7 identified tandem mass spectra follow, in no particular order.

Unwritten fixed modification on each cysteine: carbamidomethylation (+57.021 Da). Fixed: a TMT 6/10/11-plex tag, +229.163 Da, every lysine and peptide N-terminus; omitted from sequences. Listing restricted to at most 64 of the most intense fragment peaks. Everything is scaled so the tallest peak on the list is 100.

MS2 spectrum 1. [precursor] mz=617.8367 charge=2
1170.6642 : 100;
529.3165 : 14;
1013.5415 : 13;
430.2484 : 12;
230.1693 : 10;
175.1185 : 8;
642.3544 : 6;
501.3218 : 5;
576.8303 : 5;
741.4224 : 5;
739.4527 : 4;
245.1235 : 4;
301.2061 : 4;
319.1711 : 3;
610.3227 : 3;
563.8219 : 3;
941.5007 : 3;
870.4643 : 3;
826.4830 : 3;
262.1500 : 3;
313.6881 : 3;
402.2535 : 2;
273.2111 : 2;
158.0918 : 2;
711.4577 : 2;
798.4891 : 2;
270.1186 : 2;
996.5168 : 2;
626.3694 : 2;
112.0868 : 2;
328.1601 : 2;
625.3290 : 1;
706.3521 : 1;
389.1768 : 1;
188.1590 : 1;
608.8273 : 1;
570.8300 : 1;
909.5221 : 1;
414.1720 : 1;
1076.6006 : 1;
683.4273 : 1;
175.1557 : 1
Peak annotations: 175.1185 = y(1) | 262.1500 = y(2) | 706.3521 = y(6) | 301.2061 = b(1) | 430.2484 = b(2) | 529.3165 = b(3) | 626.3694 = b(4) | 739.4527 = b(5) | 826.4830 = b(6) | 158.0918 = y(1)-NH3 | 245.1235 = y(2)-NH3 | 642.3544 = y(6)-CH4SO | 741.4224 = y(7)-CH4SO | 870.4643 = y(8)-CH4SO | 909.5221 = b(7)-CH4SO | 273.2111 = a(1) | 402.2535 = a(2) | 501.3218 = a(3) | 711.4577 = a(5) | 798.4891 = a(6) | 608.8273 = prec-H2O^2 | 112.0868 = imm. R-NH3 | 230.1693 = tag ion
Interpretation: AEVPISM[+15.9949]SR - secure
Error: -0.1 ppm
Matched intensity: 41%
Source protein: MAM and LDL-receptor class A domain-containing protein (NEMVEDRAFT_v1g239043, A7RL31)
Species: Nematostella vectensis

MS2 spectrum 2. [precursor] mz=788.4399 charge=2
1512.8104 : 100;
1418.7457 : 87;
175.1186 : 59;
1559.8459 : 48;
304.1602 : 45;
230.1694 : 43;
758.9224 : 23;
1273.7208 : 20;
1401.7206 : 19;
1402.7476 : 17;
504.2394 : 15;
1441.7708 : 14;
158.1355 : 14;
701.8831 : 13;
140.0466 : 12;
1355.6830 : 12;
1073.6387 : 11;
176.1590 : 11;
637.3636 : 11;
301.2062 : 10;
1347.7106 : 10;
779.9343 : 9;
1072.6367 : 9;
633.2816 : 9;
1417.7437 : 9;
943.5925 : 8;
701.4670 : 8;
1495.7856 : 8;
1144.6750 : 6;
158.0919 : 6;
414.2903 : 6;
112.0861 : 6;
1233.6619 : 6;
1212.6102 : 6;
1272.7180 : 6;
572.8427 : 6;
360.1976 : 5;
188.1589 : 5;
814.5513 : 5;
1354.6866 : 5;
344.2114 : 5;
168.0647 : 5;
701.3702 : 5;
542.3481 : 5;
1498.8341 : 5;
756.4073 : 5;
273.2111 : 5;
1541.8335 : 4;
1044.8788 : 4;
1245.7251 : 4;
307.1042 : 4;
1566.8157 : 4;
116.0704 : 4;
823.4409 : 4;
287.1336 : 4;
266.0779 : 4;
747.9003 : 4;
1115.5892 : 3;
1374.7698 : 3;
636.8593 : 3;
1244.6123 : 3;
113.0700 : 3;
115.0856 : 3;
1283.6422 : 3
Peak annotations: 175.1186 = y(1) | 304.1602 = y(2) | 504.2394 = y(4) | 633.2816 = y(5) | 344.2114 = b(1) | 701.4670 = b(2) | 814.5513 = b(3) | 943.5925 = b(4) | 1072.6367 = b(5) | 1272.7180 = b(7) | 636.8593 = b(7)^2 | 158.0919 = y(1)-NH3 | 287.1336 = y(2)-NH3 | 112.0861 = imm. R-NH3 | 230.1694 = tag ion | 1073.6387 = b(5)+i
Interpretation: NKIEEAEER - secure
Error: -1.1 ppm
Matched intensity: 30%
Source protein: Tropomyosin (NEMVEDRAFT_v1g109978, A7S9G3)
Species: Nematostella vectensis

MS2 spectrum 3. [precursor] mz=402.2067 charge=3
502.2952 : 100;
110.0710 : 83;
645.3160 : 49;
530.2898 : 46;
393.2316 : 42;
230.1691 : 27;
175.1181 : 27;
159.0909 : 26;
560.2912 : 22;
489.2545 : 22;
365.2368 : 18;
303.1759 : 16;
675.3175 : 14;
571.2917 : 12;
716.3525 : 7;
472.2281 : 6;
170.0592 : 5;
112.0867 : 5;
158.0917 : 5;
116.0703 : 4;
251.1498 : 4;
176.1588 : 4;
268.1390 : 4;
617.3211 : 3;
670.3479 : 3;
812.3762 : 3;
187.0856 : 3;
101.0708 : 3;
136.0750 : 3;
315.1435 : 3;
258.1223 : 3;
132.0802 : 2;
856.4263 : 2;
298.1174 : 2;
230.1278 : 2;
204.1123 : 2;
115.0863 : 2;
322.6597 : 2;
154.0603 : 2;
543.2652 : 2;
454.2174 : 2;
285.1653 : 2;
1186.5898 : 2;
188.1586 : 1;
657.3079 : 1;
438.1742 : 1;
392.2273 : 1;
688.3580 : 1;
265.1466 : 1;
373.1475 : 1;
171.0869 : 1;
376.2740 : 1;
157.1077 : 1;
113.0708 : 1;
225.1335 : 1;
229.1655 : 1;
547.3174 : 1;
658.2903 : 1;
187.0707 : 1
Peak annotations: 175.1181 = y(1) | 303.1759 = y(2) | 489.2545 = y(3) | 560.2912 = y(4) | 675.3175 = y(5) | 812.3762 = y(6) | 393.2316 = b(1) | 530.2898 = b(2) | 645.3160 = b(3) | 716.3525 = b(4) | 157.1077 = y(1)-H2O | 158.0917 = y(1)-NH3 | 285.1653 = y(2)-H2O | 472.2281 = y(3)-NH3 | 543.2652 = y(4)-NH3 | 657.3079 = y(5)-H2O | 658.2903 = y(5)-NH3 | 365.2368 = a(1) | 502.2952 = a(2) | 617.3211 = a(3) | 688.3580 = a(4) | 187.0707 = internal DA | 230.1278 = internal AW-CO | 258.1223 = internal AW | 315.1435 = internal WQ | 373.1475 = internal DAW | 101.0708 = imm. Q | 110.0710 = imm. H | 112.0867 = imm. R-NH3 | 136.0750 = imm. Y | 159.0909 = imm. W | 230.1691 = tag ion
Interpretation: YHDAWQR - secure
Error: -0.4 ppm
Matched intensity: 89%
Source protein: CTP synthase (NEMVEDRAFT_v1g239752, A7RPD3)
Species: Nematostella vectensis

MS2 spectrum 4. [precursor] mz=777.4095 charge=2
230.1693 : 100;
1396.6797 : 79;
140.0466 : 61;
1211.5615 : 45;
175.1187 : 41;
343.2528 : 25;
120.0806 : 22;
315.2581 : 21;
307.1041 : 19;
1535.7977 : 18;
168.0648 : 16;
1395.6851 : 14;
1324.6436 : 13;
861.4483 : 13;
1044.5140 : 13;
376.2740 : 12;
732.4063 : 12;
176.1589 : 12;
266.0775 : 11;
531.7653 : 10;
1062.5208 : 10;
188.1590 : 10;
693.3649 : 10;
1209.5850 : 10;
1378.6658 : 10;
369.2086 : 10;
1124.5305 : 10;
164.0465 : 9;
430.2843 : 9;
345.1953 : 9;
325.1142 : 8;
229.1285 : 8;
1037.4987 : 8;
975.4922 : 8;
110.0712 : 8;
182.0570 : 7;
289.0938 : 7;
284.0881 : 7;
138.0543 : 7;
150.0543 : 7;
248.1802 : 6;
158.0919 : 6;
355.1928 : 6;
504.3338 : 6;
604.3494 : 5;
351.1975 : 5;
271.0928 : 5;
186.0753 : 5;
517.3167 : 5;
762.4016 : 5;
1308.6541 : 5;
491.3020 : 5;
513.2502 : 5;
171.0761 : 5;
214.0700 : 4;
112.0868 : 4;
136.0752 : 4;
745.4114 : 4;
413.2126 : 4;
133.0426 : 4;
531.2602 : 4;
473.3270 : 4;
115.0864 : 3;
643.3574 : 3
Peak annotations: 175.1187 = y(1) | 693.3649 = y(6) | 1037.4987 = y(9) | 1124.5305 = y(10) | 1211.5615 = y(11) | 343.2528 = b(1) | 430.2843 = b(2) | 517.3167 = b(3) | 604.3494 = b(4) | 732.4063 = b(5) | 861.4483 = b(6) | 975.4922 = b(7) | 1062.5208 = b(8) | 1209.5850 = b(9) | 1308.6541 = b(10) | 158.0919 = y(1)-NH3 | 229.1285 = y(2)-NH3 | 1044.5140 = b(8)-H2O | 315.2581 = a(1) | 112.0868 = imm. R-NH3 | 120.0806 = imm. F | 230.1693 = tag ion
Interpretation: ISSSQENSFVAR - secure
Error: -0.2 ppm
Matched intensity: 46%

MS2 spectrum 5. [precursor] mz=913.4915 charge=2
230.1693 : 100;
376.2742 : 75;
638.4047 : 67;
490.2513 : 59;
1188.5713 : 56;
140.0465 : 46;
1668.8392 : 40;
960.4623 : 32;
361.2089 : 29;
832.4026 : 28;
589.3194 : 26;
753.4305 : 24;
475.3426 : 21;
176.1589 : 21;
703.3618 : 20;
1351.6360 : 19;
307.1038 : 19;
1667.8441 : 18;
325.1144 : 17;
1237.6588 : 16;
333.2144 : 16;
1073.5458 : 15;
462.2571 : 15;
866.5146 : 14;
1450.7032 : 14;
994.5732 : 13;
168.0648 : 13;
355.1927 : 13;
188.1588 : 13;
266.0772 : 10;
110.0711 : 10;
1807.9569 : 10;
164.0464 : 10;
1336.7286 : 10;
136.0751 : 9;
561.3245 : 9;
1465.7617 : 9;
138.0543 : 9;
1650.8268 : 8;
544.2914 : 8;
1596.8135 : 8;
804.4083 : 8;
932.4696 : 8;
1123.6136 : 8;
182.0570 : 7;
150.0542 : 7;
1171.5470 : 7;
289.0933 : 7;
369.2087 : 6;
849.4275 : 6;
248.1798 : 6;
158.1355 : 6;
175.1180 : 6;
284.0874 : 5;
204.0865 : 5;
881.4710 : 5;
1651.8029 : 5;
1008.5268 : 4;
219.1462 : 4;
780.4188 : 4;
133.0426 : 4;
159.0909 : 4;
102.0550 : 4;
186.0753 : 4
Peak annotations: 376.2742 = y(1) | 475.3426 = y(2) | 638.4047 = y(3) | 753.4305 = y(4) | 866.5146 = y(5) | 994.5732 = y(6) | 1123.6136 = y(7) | 1237.6588 = y(8) | 1336.7286 = y(9) | 1465.7617 = y(10) | 361.2089 = b(1) | 490.2513 = b(2) | 589.3194 = b(3) | 703.3618 = b(4) | 832.4026 = b(5) | 960.4623 = b(6) | 1073.5458 = b(7) | 1188.5713 = b(8) | 1351.6360 = b(9) | 1450.7032 = b(10) | 1171.5470 = b(8)-NH3 | 333.2144 = a(1) | 462.2571 = a(2) | 561.3245 = a(3) | 804.4083 = a(5) | 932.4696 = a(6) | 102.0550 = imm. E | 136.0751 = imm. Y | 230.1693 = tag ion
Interpretation: MEVNEQIDYVK - secure
Error: -0.7 ppm
Matched intensity: 66%
Source protein: Uncharacterized protein (NEMVEDRAFT_v1g119814, A7SIM9)
Species: Nematostella vectensis

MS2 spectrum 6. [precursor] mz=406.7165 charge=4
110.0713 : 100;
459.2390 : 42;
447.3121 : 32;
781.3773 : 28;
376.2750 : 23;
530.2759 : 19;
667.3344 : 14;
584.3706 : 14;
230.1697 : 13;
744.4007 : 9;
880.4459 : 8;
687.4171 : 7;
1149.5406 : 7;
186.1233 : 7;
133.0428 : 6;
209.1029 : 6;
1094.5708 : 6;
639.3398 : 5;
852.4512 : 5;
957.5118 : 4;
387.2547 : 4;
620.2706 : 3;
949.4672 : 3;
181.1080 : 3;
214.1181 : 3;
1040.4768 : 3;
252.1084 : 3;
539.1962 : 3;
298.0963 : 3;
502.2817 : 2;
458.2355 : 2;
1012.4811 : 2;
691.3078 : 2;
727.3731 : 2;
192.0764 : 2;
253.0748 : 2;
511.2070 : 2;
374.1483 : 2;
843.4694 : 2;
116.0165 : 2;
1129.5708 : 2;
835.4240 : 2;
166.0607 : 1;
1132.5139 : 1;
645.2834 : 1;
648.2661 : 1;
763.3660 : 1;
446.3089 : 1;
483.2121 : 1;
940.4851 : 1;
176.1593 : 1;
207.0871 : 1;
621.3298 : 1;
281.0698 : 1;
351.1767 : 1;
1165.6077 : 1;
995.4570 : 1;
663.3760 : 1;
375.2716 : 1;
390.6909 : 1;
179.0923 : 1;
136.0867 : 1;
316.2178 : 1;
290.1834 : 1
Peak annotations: 376.2750 = y(1) | 447.3121 = y(2) | 584.3706 = y(3) | 744.4007 = y(4) | 843.4694 = y(5) | 957.5118 = y(6) | 1094.5708 = y(7) | 1165.6077 = y(8) | 459.2390 = b(2) | 530.2759 = b(3) | 667.3344 = b(4) | 781.3773 = b(5) | 880.4459 = b(6) | 1040.4768 = b(7) | 727.3731 = y(4)-NH3 | 940.4851 = y(6)-NH3 | 763.3660 = b(5)-H2O | 316.2178 = a(1) | 502.2817 = a(3) | 639.3398 = a(4) | 852.4512 = a(6) | 1012.4811 = a(7) | 181.1080 = internal AH-CO | 186.1233 = internal NV-CO | 209.1029 = internal AH | 214.1181 = internal NV | 252.1084 = internal HN | 298.0963 = internal CH | 351.1767 = internal HNV | 374.1483 = internal NVC | 511.2070 = internal HNVC | 110.0713 = imm. H | 133.0428 = imm. C(cam) | 230.1697 = tag ion
Interpretation: NDAHNVCHAK - secure
Error: +1.0 ppm
Matched intensity: 86%
Source protein: Golgi apparatus protein 1 (NEMVEDRAFT_v1g81294, A7RHA9)
Species: Nematostella vectensis

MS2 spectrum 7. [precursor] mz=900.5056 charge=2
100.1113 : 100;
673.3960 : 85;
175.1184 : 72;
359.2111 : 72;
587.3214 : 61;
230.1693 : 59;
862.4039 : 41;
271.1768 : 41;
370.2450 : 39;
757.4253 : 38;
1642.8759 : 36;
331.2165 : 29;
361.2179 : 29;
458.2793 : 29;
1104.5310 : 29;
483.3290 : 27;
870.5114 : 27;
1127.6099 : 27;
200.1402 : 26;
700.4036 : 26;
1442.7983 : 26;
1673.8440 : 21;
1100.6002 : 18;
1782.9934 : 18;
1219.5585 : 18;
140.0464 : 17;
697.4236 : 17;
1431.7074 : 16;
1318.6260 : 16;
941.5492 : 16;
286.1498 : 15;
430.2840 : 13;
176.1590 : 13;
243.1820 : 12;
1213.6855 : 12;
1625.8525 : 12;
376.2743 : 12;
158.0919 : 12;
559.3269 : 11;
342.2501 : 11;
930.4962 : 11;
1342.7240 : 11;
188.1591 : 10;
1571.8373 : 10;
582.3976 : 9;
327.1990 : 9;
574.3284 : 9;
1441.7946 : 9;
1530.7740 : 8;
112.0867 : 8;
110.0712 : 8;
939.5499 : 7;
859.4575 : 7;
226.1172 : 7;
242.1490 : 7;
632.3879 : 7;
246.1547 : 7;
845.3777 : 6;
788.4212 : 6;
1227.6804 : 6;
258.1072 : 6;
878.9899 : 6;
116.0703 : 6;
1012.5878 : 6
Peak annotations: 175.1184 = y(1) | 574.3284 = y(5) | 673.3960 = y(6) | 788.4212 = y(7) | 859.4575 = y(8) | 930.4962 = y(9) | 1100.6002 = y(11) | 1213.6855 = y(12) | 1342.7240 = y(13) | 1441.7946 = y(14) | 359.2111 = b(1) | 458.2793 = b(2) | 587.3214 = b(3) | 700.4036 = b(4) | 757.4253 = b(5) | 870.5114 = b(6) | 941.5492 = b(7) | 1012.5878 = b(8) | 1127.6099 = b(9) | 158.0919 = y(1)-NH3 | 286.1498 = y(2)-NH3 | 331.2165 = a(1) | 430.2840 = a(2) | 559.3269 = a(3) | 242.1490 = internal LQ | 258.1072 = internal AAD | 112.0867 = imm. R-NH3 | 230.1693 = tag ion
Interpretation: EVELGLAADVGTLQR - secure
Error: -1.4 ppm
Matched intensity: 51%
Source protein: Delta(3,5)-Delta(2,4)-dienoyl-CoA isomerase, mitochondrial (NEMVEDRAFT_v1g114223, A7SDI6)
Species: Nematostella vectensis

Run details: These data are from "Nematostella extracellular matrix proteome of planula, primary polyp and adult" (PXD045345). The biological source of the sample is Nematostella vectensis. For digestion, trypsin was used. The peptides were measured on Q Exactive.